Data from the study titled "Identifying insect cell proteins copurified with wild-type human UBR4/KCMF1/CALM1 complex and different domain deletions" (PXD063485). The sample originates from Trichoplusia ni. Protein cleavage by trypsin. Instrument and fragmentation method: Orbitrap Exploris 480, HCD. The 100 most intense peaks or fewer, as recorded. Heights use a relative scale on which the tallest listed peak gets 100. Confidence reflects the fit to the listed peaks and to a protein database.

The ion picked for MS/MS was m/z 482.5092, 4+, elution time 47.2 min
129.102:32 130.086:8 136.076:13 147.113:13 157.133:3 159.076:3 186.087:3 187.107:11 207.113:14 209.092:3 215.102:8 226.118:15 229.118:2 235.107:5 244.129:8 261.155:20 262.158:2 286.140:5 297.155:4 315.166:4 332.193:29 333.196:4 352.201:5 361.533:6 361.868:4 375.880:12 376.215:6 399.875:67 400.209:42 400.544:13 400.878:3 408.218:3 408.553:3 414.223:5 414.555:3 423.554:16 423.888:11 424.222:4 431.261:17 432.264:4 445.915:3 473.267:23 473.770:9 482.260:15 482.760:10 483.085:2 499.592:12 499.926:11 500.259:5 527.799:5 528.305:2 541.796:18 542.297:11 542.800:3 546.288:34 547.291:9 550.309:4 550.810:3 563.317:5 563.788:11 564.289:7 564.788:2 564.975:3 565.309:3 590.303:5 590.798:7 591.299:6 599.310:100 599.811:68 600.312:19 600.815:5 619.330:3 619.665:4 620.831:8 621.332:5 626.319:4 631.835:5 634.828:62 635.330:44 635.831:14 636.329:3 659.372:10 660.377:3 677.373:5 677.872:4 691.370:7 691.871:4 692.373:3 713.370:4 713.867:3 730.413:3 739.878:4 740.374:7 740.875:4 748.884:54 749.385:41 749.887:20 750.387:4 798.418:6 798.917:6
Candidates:
- AYVRLARDHDALDVANK - 0.99
Modifications: none
Formula: C83H135N27O26
Share of listed intensity explained: 86%
Bond coverage: 11 of 16
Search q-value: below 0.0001
Protein: 60S ribosomal protein L23a (LOC113507000, A0A7E5WZK0)
Taxon: Trichoplusia ni
Measured neutral mass: 1926.008 Da
Order not fixed by the main ion series: V3-D8
Marked peaks: 129.102 y(1)-H2O | 130.086 y(1)-NH3 | 136.076 imm(Y) | 147.113 y(1) | 186.087 internal AN | 187.107 internal DV-CO | 207.113 a(2) | 215.102 internal DV | 229.118 internal LD | 235.107 b(2) | 244.129 y(2)-NH3 | 261.155 y(2) | 262.158 y(2) 13C | 286.140 internal DVA | 315.166 y(3)-NH3 | 332.193 y(3) | 333.196 y(3) 13C | 361.533 b(9) 3+ | 361.868 b(9) 3+ 13C | 399.875 b(10) 3+ | 400.209 b(10) 3+ 13C | 400.544 b(10) 3+ 13C2 | 400.878 b(10) 3+ 13C3 | 423.554 b(11) 3+ | 423.888 b(11) 3+ 13C | 424.222 b(11) 3+ 13C2 | 431.261 y(4) | 432.264 y(4) 13C | 473.267 b(8) 2+ | 473.770 b(8) 2+ 13C | 499.592 b(13) 3+ | 499.926 b(13) 3+ 13C | 500.259 b(13) 3+ 13C2 | 541.796 b(9) 2+ | 542.297 b(9) 2+ 13C | 542.800 b(9) 2+ 13C2 | 546.288 y(5) | 547.291 y(5) 13C | 564.975 y(15) 3+ | 565.309 y(15) 3+ 13C | 590.303 b(10)-H2O 2+ | 590.798 b(10)-NH3 2+ | 591.299 b(10)-NH3 2+ 13C | 599.310 b(10) 2+ | 599.811 b(10) 2+ 13C | 600.312 b(10) 2+ 13C2 | 600.815 b(10) 2+ 13C3 | 619.330 y(16) 3+ | 619.665 y(16) 3+ 13C | 626.319 b(11)-NH3 2+ | 634.828 b(11) 2+ | 635.330 b(11) 2+ 13C | 635.831 b(11) 2+ 13C2 | 636.329 b(11) 2+ 13C3 | 659.372 y(6) | 660.377 y(6) 13C | 691.370 b(12) 2+ | 691.871 b(12) 2+ 13C | 692.373 b(12) 2+ 13C2 | 730.413 y(7) | 739.878 b(13)-H2O 2+ | 740.374 b(13)-NH3 2+ | 740.875 b(13)-NH3 2+ 13C | 748.884 b(13) 2+ | 749.385 b(13) 2+ 13C | 749.887 b(13) 2+ 13C2 | 750.387 b(13) 2+ 13C3 | 798.418 b(14) 2+ | 798.917 b(14) 2+ 13C